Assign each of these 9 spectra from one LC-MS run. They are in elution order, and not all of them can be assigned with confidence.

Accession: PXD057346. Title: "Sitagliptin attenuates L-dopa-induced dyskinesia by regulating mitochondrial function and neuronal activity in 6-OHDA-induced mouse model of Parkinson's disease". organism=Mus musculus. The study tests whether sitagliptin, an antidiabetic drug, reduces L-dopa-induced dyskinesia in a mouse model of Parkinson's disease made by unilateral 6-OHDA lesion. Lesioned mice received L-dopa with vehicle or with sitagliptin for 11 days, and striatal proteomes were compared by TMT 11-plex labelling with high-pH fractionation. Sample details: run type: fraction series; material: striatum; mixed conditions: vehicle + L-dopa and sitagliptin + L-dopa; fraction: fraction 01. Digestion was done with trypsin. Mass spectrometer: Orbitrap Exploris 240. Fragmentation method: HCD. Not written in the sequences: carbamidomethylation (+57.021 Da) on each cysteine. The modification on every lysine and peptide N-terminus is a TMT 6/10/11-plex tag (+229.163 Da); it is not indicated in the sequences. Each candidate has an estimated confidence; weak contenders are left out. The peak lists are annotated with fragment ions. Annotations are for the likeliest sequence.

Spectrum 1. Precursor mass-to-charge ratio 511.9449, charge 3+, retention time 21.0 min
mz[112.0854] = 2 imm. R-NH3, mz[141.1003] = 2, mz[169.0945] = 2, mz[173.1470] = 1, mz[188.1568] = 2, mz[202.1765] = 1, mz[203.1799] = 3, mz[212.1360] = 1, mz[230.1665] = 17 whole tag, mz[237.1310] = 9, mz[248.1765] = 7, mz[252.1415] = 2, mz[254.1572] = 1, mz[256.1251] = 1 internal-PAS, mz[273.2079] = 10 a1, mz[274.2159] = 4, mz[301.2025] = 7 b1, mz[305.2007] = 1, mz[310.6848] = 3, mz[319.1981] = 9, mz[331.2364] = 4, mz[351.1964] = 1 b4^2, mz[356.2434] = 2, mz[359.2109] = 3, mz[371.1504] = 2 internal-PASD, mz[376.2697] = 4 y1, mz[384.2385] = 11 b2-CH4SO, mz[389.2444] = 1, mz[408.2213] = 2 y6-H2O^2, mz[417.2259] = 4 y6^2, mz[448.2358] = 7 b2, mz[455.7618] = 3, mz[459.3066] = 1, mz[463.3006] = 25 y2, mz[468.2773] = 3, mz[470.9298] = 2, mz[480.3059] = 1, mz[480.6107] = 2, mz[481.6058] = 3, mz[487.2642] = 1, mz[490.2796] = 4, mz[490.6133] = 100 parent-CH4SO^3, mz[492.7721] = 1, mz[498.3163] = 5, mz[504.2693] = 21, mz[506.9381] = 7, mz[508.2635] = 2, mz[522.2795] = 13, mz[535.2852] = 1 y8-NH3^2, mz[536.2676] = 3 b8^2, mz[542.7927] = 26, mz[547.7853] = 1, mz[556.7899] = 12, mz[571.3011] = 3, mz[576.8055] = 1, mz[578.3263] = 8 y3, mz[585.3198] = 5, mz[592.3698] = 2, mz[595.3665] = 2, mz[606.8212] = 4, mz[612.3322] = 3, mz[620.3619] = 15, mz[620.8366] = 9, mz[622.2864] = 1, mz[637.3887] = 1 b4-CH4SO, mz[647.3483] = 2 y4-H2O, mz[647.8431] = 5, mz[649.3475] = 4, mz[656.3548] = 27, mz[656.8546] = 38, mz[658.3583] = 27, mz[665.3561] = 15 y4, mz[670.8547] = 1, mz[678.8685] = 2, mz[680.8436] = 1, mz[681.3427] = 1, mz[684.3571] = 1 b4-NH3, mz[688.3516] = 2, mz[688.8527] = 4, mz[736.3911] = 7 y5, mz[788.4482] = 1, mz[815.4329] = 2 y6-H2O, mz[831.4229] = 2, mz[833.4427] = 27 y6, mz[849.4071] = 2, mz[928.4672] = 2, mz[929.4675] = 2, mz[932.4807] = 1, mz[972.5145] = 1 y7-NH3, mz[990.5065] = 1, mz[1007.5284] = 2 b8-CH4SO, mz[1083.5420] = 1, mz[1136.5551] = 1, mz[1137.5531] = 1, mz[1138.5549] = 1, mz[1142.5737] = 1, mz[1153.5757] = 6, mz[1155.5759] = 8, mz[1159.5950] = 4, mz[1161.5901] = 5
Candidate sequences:
1. AM(ox)PRPASDSK	very strong

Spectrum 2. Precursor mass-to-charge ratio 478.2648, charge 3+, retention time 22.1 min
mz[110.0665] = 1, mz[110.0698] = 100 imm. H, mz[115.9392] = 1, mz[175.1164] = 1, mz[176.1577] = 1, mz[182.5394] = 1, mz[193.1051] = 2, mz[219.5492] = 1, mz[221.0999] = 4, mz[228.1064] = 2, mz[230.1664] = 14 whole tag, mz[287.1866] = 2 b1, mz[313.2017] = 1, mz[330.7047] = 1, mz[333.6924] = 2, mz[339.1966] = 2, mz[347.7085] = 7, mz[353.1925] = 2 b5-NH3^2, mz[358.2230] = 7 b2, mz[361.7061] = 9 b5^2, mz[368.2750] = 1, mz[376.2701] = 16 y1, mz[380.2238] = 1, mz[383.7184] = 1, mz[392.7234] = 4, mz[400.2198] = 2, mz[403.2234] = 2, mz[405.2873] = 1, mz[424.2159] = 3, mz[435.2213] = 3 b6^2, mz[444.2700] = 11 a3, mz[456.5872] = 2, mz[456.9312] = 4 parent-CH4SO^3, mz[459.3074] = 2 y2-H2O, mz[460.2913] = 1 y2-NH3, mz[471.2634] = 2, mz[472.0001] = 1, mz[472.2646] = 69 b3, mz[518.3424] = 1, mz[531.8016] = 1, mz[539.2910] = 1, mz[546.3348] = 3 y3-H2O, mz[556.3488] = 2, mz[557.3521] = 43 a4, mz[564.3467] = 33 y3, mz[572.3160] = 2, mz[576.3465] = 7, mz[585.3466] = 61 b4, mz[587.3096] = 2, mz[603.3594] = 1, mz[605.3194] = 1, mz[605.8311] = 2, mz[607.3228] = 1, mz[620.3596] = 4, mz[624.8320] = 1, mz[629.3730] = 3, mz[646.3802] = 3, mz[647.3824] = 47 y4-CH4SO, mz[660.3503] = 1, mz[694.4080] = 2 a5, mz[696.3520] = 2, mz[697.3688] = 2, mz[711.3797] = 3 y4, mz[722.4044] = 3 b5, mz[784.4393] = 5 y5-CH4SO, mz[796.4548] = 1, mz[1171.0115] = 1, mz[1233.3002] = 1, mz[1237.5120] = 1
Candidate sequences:
1. GANIHM(ox)STK	very strong

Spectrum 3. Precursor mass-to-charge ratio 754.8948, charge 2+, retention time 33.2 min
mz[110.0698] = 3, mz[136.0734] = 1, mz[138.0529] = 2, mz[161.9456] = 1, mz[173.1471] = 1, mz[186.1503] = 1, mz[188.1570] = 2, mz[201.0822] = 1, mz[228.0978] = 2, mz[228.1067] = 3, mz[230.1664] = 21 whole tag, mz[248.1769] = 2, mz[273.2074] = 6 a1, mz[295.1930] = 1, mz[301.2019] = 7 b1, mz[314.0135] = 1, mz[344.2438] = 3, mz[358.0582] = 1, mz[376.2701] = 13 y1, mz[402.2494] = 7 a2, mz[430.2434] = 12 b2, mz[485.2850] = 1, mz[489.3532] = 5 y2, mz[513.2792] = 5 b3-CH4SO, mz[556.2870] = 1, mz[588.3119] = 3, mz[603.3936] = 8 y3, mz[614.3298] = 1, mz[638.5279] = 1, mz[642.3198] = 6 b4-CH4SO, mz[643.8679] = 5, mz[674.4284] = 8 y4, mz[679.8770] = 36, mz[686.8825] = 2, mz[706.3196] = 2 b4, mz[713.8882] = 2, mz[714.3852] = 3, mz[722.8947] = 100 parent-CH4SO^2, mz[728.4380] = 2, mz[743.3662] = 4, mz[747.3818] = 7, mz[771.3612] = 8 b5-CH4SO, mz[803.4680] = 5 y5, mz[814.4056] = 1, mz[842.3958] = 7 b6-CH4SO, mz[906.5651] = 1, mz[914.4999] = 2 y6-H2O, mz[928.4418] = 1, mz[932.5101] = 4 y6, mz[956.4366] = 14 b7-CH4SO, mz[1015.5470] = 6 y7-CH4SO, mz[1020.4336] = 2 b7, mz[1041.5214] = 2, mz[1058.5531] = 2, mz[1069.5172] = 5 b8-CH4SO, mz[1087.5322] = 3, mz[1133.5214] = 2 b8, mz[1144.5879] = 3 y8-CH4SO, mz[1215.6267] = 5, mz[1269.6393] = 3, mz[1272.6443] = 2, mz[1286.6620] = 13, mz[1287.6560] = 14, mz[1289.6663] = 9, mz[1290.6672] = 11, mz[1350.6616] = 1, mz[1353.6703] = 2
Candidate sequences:
1. AEM(ox)EEANIK	very strong

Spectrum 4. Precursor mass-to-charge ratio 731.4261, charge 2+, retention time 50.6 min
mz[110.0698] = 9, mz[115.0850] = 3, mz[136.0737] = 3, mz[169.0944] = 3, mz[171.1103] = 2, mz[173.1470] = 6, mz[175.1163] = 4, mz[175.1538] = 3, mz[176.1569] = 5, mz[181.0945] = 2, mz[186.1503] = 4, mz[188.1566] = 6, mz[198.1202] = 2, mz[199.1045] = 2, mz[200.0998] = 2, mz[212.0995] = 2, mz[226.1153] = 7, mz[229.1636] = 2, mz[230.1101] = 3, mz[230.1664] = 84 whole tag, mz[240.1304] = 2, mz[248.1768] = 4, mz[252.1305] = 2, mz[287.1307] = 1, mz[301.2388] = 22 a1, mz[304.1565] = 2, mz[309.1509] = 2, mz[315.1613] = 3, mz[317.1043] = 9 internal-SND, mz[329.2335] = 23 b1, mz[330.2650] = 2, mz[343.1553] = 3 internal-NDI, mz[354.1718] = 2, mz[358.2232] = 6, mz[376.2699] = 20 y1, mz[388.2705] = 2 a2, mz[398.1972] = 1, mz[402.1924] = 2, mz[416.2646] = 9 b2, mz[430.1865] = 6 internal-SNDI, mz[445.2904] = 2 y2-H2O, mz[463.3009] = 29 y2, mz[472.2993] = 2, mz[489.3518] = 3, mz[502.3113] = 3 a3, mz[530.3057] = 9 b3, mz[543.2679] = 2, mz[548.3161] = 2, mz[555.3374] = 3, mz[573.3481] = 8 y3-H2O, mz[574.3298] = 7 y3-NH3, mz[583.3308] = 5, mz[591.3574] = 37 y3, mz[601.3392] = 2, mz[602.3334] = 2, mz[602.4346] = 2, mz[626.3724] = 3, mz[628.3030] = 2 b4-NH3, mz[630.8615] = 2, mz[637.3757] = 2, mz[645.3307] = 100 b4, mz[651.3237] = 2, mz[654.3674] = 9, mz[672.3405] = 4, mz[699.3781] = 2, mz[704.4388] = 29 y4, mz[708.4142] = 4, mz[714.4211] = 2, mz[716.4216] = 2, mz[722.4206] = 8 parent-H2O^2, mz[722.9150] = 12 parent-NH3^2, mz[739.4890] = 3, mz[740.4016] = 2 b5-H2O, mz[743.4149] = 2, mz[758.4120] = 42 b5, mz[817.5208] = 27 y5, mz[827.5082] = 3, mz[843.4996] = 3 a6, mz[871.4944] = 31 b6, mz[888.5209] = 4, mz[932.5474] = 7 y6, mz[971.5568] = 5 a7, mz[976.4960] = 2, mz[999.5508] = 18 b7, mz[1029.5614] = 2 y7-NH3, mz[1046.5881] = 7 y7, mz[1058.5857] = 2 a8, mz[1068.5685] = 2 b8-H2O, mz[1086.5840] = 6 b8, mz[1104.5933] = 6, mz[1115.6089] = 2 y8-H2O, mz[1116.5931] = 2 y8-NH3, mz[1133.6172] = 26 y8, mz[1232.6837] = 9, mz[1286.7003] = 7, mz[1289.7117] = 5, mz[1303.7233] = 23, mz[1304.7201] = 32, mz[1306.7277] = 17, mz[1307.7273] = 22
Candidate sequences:
1. VSNDIIQSK	very strong

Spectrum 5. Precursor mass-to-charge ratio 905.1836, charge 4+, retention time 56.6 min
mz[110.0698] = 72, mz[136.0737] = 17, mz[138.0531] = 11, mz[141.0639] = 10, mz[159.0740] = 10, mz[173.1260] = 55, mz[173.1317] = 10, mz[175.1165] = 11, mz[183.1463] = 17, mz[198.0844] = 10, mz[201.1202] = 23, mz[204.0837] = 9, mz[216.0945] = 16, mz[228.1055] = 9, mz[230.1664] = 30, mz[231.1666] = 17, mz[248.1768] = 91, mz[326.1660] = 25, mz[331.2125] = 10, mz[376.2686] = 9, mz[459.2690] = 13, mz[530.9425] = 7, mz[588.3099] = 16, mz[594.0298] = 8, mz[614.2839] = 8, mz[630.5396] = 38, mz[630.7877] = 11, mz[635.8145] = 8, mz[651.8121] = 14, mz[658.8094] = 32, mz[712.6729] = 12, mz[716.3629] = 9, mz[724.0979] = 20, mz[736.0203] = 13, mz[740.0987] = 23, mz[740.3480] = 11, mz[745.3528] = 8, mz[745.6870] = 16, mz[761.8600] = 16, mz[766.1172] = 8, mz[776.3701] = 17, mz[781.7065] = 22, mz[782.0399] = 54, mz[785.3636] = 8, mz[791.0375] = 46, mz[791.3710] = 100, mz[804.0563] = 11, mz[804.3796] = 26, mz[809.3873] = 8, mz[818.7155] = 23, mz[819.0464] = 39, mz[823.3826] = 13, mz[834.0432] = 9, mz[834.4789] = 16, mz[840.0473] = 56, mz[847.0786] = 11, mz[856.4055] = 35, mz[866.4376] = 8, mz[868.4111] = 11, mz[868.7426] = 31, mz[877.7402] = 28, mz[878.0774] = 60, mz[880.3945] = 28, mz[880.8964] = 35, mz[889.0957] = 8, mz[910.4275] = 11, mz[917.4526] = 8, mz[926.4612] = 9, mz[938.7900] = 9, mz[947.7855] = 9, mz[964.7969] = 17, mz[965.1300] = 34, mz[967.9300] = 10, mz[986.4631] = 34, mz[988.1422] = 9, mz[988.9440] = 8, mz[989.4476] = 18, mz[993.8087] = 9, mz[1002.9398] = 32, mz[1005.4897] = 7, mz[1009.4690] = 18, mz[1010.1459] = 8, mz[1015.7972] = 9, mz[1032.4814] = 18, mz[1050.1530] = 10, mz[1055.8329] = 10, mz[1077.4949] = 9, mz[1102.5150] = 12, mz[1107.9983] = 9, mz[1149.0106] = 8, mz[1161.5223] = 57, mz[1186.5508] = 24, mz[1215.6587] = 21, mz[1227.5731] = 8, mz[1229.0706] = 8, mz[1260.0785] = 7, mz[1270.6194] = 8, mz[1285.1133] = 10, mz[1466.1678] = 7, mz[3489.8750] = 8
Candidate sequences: no peptide assigned

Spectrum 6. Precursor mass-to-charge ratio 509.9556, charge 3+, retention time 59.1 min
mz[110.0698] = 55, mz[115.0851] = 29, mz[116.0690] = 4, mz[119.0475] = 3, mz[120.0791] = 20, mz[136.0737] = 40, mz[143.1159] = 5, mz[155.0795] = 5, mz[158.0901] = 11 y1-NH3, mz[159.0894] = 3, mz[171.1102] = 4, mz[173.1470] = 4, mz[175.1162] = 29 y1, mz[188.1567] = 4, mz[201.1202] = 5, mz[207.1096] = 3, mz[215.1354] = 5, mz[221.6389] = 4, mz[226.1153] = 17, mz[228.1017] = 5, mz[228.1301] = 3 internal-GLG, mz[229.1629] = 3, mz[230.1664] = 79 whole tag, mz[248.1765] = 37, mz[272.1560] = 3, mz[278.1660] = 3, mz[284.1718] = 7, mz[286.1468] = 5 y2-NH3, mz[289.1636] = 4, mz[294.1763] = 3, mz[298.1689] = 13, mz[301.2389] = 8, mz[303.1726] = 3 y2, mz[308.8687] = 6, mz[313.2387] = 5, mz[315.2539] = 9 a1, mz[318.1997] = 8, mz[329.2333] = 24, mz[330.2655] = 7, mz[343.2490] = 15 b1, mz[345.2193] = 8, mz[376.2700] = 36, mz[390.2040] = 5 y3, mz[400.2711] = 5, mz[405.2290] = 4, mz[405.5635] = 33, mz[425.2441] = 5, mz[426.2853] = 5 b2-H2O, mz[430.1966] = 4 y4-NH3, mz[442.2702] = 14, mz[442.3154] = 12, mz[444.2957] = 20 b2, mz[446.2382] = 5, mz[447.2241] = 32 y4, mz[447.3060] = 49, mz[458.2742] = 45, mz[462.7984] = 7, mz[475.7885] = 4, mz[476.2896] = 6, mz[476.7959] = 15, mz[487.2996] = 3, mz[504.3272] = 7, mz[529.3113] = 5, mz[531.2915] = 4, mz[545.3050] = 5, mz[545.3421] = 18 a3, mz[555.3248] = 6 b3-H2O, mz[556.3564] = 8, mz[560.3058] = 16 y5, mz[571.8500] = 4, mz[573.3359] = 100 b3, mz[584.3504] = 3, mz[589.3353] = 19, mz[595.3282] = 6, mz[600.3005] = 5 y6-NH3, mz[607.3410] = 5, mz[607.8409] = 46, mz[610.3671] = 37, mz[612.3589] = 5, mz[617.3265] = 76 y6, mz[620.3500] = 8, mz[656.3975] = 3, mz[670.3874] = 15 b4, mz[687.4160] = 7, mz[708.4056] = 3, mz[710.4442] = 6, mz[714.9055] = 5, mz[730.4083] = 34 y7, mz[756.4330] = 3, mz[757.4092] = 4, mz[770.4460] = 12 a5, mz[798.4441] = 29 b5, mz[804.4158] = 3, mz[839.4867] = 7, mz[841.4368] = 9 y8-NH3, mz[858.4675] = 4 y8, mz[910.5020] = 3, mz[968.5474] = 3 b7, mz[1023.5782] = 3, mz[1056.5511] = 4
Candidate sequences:
1. LTEPQLGLGSQR	very strong

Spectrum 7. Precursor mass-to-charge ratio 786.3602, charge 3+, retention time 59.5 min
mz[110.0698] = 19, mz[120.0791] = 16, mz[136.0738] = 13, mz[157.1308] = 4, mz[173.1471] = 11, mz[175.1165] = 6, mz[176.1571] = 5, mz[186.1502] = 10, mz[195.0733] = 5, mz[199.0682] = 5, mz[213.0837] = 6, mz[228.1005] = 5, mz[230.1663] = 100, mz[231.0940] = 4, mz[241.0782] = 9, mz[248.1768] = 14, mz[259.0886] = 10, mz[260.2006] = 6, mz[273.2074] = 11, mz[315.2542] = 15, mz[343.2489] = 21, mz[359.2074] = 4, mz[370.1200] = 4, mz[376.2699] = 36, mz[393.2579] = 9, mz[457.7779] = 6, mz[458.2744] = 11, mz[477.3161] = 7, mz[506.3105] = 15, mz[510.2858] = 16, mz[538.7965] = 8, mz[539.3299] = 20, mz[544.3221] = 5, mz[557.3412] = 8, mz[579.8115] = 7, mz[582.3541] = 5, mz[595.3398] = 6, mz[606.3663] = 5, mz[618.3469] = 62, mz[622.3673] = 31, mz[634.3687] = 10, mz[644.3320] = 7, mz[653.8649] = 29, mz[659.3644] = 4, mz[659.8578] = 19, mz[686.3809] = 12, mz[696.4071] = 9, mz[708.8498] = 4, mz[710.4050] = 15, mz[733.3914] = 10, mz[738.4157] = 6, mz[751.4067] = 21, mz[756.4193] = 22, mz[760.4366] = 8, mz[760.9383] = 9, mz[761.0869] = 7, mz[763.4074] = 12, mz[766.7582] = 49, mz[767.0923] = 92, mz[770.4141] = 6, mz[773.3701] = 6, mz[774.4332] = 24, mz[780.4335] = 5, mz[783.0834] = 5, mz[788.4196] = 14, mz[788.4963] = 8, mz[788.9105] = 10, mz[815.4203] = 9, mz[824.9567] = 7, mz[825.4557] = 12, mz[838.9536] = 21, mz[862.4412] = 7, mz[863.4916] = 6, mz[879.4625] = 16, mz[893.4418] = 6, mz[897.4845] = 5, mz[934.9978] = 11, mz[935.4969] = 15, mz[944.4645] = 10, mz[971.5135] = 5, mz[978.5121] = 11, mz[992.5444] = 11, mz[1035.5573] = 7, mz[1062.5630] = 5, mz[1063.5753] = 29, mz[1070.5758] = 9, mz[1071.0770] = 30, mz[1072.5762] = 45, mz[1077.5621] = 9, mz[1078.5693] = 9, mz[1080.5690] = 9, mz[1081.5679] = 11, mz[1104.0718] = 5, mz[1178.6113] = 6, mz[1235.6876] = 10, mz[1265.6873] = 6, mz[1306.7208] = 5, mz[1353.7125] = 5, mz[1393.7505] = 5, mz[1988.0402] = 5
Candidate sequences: not identified

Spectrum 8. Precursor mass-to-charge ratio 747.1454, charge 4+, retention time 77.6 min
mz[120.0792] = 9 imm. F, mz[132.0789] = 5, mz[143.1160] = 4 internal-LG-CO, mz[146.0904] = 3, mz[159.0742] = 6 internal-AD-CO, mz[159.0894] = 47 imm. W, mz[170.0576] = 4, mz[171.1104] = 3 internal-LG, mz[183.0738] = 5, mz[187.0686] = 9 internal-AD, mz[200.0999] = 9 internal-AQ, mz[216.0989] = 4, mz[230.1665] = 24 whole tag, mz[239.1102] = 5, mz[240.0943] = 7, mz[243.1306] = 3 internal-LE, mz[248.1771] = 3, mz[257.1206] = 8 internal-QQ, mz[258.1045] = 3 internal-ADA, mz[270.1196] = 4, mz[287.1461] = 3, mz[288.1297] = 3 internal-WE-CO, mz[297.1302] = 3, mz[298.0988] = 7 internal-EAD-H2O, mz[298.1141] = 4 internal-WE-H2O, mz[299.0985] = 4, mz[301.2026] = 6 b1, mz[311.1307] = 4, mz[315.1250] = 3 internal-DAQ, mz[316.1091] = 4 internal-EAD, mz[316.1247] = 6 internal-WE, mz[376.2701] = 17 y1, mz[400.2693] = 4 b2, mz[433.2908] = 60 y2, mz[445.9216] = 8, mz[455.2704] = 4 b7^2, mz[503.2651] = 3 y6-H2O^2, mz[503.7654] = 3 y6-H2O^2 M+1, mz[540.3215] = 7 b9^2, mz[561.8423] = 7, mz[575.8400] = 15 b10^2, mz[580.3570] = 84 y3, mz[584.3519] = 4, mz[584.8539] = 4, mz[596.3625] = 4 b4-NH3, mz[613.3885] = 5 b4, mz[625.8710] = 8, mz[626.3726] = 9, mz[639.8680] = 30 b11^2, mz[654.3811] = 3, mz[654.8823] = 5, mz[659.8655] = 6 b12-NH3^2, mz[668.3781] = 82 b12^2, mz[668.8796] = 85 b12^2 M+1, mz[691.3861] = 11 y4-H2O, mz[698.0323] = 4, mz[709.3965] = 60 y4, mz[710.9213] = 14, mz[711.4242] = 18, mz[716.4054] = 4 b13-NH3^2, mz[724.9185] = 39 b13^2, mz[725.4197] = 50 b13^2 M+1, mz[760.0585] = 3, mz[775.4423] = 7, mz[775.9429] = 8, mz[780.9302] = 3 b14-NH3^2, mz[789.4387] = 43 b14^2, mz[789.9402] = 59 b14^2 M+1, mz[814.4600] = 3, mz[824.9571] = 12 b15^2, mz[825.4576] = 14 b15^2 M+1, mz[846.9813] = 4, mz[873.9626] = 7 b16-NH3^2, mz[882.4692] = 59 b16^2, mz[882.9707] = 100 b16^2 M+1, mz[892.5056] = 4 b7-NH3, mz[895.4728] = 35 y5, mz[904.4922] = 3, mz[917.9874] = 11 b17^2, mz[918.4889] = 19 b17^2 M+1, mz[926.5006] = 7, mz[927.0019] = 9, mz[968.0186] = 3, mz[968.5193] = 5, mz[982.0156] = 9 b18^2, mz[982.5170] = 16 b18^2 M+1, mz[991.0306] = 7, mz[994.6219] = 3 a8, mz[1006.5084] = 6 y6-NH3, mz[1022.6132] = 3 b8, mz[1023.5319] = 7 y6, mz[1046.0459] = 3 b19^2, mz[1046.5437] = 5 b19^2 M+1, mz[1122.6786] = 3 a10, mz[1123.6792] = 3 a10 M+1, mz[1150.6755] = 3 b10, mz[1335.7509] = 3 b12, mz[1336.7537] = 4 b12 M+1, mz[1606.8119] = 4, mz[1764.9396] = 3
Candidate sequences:
1. AVGRPAQLGAQGLEADAQQWEFGK	very strong

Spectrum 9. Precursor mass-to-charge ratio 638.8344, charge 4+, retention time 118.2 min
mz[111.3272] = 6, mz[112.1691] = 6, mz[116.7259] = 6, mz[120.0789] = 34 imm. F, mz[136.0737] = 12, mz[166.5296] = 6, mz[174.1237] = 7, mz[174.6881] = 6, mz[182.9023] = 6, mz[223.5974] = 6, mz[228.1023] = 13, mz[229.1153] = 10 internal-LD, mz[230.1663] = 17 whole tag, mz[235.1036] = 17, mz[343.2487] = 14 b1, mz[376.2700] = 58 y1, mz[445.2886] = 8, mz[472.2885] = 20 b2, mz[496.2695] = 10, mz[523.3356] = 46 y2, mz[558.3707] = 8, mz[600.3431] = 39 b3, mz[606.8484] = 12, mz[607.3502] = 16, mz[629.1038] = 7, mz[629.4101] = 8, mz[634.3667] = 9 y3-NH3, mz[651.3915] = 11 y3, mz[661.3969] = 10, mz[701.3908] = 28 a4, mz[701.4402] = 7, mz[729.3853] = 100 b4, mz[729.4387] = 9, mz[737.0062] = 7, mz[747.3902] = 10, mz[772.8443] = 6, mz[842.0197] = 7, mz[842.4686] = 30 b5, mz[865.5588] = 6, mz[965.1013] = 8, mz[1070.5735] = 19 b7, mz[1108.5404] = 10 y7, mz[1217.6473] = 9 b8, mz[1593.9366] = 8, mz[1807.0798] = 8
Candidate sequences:
1. LEQEILDFINDNNNQFK	very strong